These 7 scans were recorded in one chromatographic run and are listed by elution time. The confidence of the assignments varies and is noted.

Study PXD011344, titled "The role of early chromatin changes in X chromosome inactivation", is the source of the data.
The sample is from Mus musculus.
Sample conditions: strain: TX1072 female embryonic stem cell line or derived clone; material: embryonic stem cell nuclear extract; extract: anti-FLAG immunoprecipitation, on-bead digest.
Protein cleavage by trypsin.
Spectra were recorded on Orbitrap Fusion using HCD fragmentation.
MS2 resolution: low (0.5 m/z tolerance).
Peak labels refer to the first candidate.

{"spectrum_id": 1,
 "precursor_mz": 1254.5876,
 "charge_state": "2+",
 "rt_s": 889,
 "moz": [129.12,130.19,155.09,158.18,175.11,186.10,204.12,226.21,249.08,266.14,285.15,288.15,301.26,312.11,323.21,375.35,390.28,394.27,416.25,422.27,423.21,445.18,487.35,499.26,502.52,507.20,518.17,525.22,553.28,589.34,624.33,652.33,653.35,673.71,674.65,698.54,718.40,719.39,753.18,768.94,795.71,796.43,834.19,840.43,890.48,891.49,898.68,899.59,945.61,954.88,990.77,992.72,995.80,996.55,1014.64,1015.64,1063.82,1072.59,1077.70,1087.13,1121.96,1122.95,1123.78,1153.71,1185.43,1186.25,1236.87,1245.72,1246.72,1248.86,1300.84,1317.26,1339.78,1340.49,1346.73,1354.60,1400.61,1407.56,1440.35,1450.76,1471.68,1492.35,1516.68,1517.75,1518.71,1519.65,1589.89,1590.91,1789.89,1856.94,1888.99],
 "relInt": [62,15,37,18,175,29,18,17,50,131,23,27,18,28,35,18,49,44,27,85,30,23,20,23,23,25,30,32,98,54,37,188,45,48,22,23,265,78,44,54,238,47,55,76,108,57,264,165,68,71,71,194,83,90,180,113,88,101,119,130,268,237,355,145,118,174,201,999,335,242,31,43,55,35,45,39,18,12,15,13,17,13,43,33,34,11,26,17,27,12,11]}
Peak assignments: 175.11 y1 | 390.28 y3 | 518.17 y4 | 589.34 y5 | 718.40 y6 | 890.48 y8 | 1354.60 y12 | 1121.96 y21²⁺ | 1185.43 y22²⁺ | 266.14 b2 | 323.21 b3 | 422.27 b4 | 553.28 b5 | 652.33 b6 | 840.43 b8 | 1153.71 b11 | 1518.71 b14 | 1789.89 b17 | 995.80 b19²⁺ | 285.15 y2-H2O | 249.08 b2-NH3 | 394.27 a4 | 525.22 a5 | 624.33 a6 | 423.21 b4 M+1 | 653.35 b6 M+1 | 719.39 y6 M+1 | 891.49 y8 M+1 | 1519.65 b14 M+1
Top hit: HQGVMVGMGQKDSYVGDEAQSKR with an M+1 precursor - 50%; or HQGVMVGMGQ(deam)KDSYVGDEAQSKR - 20%

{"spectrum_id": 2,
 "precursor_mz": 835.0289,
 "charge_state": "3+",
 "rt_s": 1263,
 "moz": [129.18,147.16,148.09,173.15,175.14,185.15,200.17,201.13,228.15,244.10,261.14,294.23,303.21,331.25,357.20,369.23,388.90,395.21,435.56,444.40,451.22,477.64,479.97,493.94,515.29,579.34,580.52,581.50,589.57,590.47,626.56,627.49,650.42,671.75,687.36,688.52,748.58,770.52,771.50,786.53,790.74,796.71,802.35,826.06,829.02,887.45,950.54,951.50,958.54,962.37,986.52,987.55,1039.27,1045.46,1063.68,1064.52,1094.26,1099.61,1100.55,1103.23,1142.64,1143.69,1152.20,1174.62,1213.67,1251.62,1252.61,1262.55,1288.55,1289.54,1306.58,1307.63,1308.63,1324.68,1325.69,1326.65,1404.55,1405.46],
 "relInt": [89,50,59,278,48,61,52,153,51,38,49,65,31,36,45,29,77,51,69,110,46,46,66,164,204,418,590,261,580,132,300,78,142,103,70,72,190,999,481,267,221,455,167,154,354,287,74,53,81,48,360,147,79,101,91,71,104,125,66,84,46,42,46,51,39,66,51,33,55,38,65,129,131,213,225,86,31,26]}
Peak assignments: 148.09 y1 | 261.14 y2 | 1404.55 y11 | 1152.20 y19²⁺ | 201.13 b2 | 294.23 b5²⁺ | 887.45 b8 | 444.40 b8²⁺ | 986.52 b9 | 493.94 b9²⁺ | 1099.61 b10 | 1213.67 b11 | 748.58 b19³⁺ | 962.37 y8-H3PO4 | 1306.58 y11-H3PO4 | 1103.23 y19-H3PO4²⁺ | 1324.68 b12-H2O | 1325.69 b12-NH3 | 173.15 a2 | 671.75 b12²⁺ or b17³⁺ | 802.35 prec-H3PO4³⁺ | 829.02 prec-H2O³⁺ | 987.55 b9 M+1 | 1100.55 b10 M+1 | 1326.65 b12-NH3 M+1 | 1405.46 y11 M+1
Top hit: TVETRDGQVINETS(ph)QHHDDLE - 85%; or TVETRDGQVINET(ph)SQHHDDLE - 10%
The peaks do not settle the modification site.

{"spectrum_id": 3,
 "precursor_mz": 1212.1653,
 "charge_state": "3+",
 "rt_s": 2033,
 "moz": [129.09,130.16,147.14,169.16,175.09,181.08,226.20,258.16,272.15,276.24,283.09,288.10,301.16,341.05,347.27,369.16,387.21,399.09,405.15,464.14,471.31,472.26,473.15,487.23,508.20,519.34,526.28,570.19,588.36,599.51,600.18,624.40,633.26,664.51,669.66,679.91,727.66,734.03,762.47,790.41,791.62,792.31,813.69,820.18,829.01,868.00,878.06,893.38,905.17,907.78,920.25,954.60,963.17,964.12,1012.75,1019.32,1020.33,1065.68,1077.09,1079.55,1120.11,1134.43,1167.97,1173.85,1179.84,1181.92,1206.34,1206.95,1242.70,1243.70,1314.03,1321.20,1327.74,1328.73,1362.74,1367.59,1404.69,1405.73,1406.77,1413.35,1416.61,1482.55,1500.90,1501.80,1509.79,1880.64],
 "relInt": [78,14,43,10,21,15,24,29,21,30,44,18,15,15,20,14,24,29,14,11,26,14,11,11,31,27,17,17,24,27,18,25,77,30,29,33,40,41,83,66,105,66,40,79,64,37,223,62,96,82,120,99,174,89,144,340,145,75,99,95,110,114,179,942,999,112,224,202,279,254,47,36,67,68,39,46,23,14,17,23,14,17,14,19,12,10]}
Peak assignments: 147.14 y1 | 276.24 y2 | 519.34 y4 | 633.26 y5 | 762.47 y6 | 1367.59 y11 | 1413.35 y24²⁺ | 1079.55 y27³⁺ | 399.09 b4 | 624.40 b6 | 791.62 b13²⁺ | 878.06 b15²⁺ | 963.17 b17²⁺ | 1012.75 b18²⁺ | 1077.09 b19²⁺ | 1134.43 b20²⁺ | 1321.20 b23²⁺ | 129.09 y1-H2O | 258.16 y2-H2O | 387.21 y3-H2O | 301.16 b4-H3PO4 | 526.28 b6-H3PO4 | 829.01 b15-H3PO4²⁺ | 1179.84 prec-H3PO4³⁺ | 1206.34 prec-H2O³⁺
Top hit: SGSS(ph)PKWTHDKYQGDGIVEDDEETMENNEEK - 75%; or SGS(ph)SPKWTHDKYQGDGIVEDDEETMENNEEK - 15%; or S(ph)GSSPKWTHDKYQGDGIVEDDEETMENNEEK - 5%
The peaks do not settle the modification site.

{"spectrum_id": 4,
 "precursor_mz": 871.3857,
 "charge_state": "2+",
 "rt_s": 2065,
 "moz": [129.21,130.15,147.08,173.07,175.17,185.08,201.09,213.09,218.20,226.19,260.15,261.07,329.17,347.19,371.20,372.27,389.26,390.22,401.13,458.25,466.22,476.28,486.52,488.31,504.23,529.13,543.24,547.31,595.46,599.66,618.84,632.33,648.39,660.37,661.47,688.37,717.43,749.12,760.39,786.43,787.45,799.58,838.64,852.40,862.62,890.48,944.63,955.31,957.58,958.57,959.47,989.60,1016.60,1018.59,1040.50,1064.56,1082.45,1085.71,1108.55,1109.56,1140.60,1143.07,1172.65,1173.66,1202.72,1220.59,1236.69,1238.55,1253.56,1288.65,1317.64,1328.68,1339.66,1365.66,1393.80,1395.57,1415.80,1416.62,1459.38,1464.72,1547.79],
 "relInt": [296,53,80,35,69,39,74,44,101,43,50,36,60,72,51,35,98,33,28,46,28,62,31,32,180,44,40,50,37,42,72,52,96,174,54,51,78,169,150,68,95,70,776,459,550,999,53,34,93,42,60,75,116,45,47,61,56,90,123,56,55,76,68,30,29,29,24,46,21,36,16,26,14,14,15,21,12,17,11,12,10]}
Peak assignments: 147.08 y1 | 218.20 y2 | 347.19 y3 | 547.31 y5 | 648.39 y6 | 890.48 y8 | 1082.45 y10 | 260.15 b2 | 389.26 b3 | 504.23 b4 | 660.37 b6 | 717.43 b7 | 852.40 b8 | 1395.57 b13 | 129.21 y1-H2O | 201.09 y2-NH3 | 329.17 y3-H2O | 458.25 y4-H2O | 760.39 y7-NH3 | 1064.56 y10-H2O | 1220.59 y12-H2O | 1464.72 y14-H2O | 371.20 b3-H2O | 543.24 b5-H2O | 632.33 a6 | 862.62 prec-H2O²⁺ | 390.22 b3 M+1 | 661.47 b6 M+1
Top hit: KMEDGVGC(diox)LETAEEAK - 90%

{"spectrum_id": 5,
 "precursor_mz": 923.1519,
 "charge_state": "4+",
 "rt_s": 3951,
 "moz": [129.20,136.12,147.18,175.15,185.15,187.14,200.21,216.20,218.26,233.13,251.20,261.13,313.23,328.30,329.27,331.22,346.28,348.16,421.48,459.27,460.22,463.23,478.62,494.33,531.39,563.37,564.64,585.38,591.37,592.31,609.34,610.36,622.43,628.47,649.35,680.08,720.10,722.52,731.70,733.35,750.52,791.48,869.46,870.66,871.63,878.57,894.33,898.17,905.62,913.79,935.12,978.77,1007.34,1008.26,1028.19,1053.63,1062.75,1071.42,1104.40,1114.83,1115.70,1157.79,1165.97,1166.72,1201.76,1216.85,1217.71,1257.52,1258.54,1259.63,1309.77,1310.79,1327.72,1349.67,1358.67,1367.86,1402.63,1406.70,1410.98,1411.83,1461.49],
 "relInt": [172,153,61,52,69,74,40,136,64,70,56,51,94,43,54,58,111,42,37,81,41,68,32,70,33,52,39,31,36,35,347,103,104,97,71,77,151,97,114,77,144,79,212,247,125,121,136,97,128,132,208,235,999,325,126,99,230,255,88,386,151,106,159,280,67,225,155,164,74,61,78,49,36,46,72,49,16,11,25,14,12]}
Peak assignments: 147.18 y1 | 218.26 y2 | 346.28 y3 | 459.27 y4 | 622.43 y5 | 750.52 y6 | 878.57 y7 | 870.66 y14²⁺ | 978.77 y16²⁺ | 1007.34 y17²⁺ | 1114.83 y19²⁺ | 1165.97 y20²⁺ | 1216.85 y21²⁺ | 1309.77 y23²⁺ | 1410.98 y25²⁺ | 216.20 b2 | 331.22 b3 | 494.33 b4 | 609.34 b5 | 869.46 b7 | 1257.52 b11 | 680.08 b12²⁺ | 1349.67 b24²⁺ | 129.20 y1-H2O | 200.21 y2-H2O | 328.30 y3-H2O | 329.27 y3-NH3 | 313.23 b3-H2O | 591.37 b5-H2O | 935.12 y15²⁺ or y25-H2O³⁺ | 1071.42 b9 or y18²⁺ | 136.12 Y immonium | 610.36 b5 M+1 | 1258.54 b11 M+1
Top hit: SKDYDPYSDGETCSQGSEDNFDKELQQYIQAK with an M+1 precursor - 65%; or SKDYDPYSDGETCSQGSEDN(deam)FDKELQQYIQAK - 10%; or SKDYDPYSDGETCSQ(deam)GSEDNFDKELQQYIQAK - 5%

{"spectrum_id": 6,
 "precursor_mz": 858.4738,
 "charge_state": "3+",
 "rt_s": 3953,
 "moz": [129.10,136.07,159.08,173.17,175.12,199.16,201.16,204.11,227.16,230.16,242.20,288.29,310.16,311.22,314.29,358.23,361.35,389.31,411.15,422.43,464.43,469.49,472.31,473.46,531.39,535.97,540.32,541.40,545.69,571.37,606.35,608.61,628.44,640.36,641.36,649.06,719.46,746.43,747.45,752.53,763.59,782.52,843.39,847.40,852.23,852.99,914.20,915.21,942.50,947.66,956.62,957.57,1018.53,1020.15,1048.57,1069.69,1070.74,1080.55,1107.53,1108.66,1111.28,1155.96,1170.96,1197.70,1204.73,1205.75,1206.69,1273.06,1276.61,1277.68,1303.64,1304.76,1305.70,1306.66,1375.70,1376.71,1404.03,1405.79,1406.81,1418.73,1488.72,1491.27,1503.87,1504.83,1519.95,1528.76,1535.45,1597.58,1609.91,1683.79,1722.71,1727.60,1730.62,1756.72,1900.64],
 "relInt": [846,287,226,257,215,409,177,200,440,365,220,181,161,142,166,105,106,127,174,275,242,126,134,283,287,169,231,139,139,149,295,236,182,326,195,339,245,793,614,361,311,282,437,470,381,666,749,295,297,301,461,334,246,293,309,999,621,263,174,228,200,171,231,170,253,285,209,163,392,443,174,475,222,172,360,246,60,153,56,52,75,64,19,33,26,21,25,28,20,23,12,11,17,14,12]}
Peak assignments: 204.11 y2 | 606.35 y6 | 719.46 y7 | 847.40 y8 | 1276.61 y12 | 1375.70 y13 | 1503.87 y14 | 752.53 y14²⁺ | 914.20 y17²⁺ | 1020.15 y19²⁺ | 746.43 b6 | 843.39 b7 | 422.43 b7²⁺ | 956.62 b8 | 1069.69 b9 | 1197.70 b10 | 649.06 b11²⁺ | 763.59 b13²⁺ | 129.10 y1-H2O | 1609.91 b14-NH3 | 1018.53 b18-H2O²⁺ | 1204.73 b22-H2O²⁺ | 852.23 prec-H2O³⁺ | 136.07 Y immonium | 957.57 b8 M+1 | 1070.74 b9 M+1 | 1376.71 y13 M+1
Top hit: TIRYPDPLIKVNDTVQISLDSGK with an M+1 precursor - 99%

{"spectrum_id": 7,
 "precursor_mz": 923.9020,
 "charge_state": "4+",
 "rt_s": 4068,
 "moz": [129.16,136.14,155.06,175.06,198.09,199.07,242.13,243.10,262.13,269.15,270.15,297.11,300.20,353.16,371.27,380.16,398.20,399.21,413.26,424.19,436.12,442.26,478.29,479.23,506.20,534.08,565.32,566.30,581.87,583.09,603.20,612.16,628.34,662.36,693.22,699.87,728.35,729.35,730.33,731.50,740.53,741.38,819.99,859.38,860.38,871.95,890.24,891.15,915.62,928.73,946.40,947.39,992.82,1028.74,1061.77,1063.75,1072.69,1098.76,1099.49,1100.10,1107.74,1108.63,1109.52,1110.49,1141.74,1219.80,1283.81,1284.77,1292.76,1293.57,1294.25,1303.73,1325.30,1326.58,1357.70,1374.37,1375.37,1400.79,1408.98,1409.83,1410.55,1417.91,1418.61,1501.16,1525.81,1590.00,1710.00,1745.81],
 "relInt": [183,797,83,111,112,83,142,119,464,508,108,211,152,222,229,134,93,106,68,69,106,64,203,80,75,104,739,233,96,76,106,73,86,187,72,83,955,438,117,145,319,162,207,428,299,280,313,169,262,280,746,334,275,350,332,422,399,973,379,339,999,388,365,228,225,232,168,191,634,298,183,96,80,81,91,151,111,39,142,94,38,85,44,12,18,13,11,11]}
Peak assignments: 175.06 y1 | 262.13 y2 | 478.29 y4 | 565.32 y5 | 728.35 y6 | 859.38 y7 | 946.40 y8 | 1109.52 y9 | 740.53 y13²⁺ | 1099.49 y29³⁺ | 297.11 b4 | 398.20 b5 | 890.24 b17²⁺ | 1028.74 b19²⁺ | 1107.74 b21²⁺ | 1292.76 b25²⁺ | 1374.37 b26²⁺ | 1417.91 b27²⁺ | 380.16 b5-H2O | 1098.76 b21-H2O²⁺ | 1283.81 b25-H2O²⁺ | 198.09 a3 | 269.15 a4 | 136.14 Y immonium | 479.23 y4 M+1 | 566.30 y5 M+1 | 729.35 y6 M+1 | 860.38 y7 M+1 | 947.39 y8 M+1 | 1110.49 y9 M+1
Top hit: AD(-h2o)GATSDDLDLHDDRLSYLSAPGSEYSMYSTDSR - 25%